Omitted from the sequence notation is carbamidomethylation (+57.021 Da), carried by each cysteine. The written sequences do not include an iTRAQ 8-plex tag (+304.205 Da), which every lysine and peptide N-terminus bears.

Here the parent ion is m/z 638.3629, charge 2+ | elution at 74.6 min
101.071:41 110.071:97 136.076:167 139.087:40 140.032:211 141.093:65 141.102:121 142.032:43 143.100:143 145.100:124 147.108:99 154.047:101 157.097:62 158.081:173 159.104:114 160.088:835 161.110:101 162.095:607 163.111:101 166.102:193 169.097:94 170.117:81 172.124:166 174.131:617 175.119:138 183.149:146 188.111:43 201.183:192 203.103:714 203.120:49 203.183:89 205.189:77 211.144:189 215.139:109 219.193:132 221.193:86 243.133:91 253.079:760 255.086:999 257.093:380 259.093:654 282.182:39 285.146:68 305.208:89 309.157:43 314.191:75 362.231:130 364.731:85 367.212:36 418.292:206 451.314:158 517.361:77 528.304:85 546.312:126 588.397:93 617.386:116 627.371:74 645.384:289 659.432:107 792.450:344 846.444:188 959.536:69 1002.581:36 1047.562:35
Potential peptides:
- GPSVFPLAPS [0.99]
Elemental formula: C53[13C]7H94N13[15N]O16 | Backbone bonds with an ion: 6 of 9 | Peptide ends: one end was not made by the enzyme | Residues the ladder does not order: P2-S3, P6-L7, P9-S10
Ion assignments:
m/z 203.103: y2
m/z 792.450: b5
m/z 645.384: b4
m/z 362.231: b1
m/z 546.312: b3
m/z 617.386: a4
m/z 305.208: intact tag
m/z 528.304: b3-H2O
m/z 627.371: b4-H2O
m/z 1002.581: b7

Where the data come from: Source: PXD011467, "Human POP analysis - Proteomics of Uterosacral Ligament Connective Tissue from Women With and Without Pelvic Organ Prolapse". Source species: Homo sapiens. Sample conditions: material: uterosacral ligament connective tissue. Enzyme used for proteolysis: trypsin. Measured on Q Exactive.